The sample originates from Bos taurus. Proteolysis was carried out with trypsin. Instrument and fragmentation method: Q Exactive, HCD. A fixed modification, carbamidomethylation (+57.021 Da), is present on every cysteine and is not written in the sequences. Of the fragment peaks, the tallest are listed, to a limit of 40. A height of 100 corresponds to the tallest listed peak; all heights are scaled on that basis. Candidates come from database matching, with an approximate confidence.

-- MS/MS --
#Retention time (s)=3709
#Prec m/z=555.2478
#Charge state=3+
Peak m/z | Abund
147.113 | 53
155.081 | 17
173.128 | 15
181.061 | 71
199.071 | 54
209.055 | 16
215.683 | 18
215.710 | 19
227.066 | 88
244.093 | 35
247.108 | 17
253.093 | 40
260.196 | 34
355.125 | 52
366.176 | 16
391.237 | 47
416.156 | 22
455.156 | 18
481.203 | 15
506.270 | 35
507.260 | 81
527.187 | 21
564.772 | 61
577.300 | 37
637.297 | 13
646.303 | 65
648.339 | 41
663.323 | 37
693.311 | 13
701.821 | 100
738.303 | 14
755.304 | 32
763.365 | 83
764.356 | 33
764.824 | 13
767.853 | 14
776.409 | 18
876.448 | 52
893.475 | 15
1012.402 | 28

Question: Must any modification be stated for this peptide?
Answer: None to report.

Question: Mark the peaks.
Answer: 147.113 -> y1, 227.066 -> b2-H2O, 244.093 -> int. DQ, 253.093 -> int. DH, 260.196 -> y2, 355.125 -> b3-H2O, 366.176 -> int. DHL, 391.237 -> y3, 416.156 -> int. YDH, 481.203 -> int. DHLD, 506.270 -> y4, 507.260 -> y9++, 564.772 -> y10++, 577.300 -> y5, 637.297 -> y11-H2O++, 646.303 -> y11++, 648.339 -> y6, 701.821 -> y12-NH3++, 763.365 -> y7, 767.853 -> y13++, 876.448 -> y8

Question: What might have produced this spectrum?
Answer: EDQYDHLDAADMLK [99%]